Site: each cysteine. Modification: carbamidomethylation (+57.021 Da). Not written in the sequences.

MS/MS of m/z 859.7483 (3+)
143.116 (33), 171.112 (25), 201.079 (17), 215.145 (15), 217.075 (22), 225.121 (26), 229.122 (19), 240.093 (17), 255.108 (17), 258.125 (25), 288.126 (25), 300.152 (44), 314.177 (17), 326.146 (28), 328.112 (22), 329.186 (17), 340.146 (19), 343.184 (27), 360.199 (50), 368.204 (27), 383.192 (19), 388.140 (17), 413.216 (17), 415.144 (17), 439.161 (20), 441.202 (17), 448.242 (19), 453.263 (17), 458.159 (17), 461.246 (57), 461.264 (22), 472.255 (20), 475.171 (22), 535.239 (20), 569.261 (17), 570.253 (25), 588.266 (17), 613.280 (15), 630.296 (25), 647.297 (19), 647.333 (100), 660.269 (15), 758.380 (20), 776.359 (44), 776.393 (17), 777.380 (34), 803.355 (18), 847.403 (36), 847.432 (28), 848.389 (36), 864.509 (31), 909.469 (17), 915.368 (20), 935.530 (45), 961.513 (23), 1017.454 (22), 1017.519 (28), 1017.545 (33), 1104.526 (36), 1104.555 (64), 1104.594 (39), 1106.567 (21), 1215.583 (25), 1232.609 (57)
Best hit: AVELDTESDGSQIQSGLAEWTGQR, 90%
Elemental formula: C107H169N31O43 | Monoisotopic mass: 2576.1991 Da | Precursor error: +9.3 ppm | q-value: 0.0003 | Protein match: Glutaredoxin-C2 (GRXC2, Q9FNE2) | Protein positions: 42-65 | Taxon: Arabidopsis thaliana | Neutral mass: 2576.223 Da | Order taken from the database: A1-V2, L4-G10, S11-I13, G16-L17, G22-R24
What each peak is: y5 647.333; y10 1104.555; y11 1232.609; y4 461.246; y3 360.199; b3 300.152; y6 776.359; y7 847.403; a2 143.116; y9 1017.519; b2 171.112; y11-NH3 1215.583; y5-NH3 630.296; b10 1017.454

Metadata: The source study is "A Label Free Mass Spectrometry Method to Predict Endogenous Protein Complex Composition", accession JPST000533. Sampled organism(s): Arabidopsis thaliana. The protein sample was treated with trypsin for digestion.